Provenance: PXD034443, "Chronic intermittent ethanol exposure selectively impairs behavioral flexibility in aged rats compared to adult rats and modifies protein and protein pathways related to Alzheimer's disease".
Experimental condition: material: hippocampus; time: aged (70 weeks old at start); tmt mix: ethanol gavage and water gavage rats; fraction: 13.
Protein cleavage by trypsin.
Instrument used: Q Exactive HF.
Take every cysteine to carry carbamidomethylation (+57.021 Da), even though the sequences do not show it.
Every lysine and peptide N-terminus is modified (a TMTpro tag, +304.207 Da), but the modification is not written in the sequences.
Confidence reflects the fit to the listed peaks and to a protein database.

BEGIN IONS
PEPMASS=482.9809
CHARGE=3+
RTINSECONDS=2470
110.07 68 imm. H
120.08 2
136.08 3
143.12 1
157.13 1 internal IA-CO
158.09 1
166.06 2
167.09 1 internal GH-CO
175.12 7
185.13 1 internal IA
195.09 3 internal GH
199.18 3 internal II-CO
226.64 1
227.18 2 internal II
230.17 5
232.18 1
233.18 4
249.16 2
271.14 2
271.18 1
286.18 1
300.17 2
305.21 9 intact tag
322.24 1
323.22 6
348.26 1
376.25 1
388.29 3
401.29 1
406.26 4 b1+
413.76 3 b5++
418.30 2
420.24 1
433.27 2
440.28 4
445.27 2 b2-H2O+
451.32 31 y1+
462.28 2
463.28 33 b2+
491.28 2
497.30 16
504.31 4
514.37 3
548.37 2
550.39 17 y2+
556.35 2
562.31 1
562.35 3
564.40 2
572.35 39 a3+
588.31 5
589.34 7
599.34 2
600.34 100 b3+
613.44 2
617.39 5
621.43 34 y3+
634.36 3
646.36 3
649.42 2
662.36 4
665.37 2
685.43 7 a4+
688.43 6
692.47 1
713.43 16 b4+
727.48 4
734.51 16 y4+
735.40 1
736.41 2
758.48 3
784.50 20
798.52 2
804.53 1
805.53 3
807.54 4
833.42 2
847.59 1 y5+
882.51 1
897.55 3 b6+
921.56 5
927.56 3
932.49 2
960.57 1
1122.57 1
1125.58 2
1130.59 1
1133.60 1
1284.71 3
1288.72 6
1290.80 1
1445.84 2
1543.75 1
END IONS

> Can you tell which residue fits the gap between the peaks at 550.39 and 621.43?
That is a gap of 71.04, so it matches alanine (A) (residue mass 71.04).

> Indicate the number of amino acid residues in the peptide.
Number of residues: 8.

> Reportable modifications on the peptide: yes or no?
No reportable modification.

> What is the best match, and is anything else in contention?
- TGHIIAVK (0.99)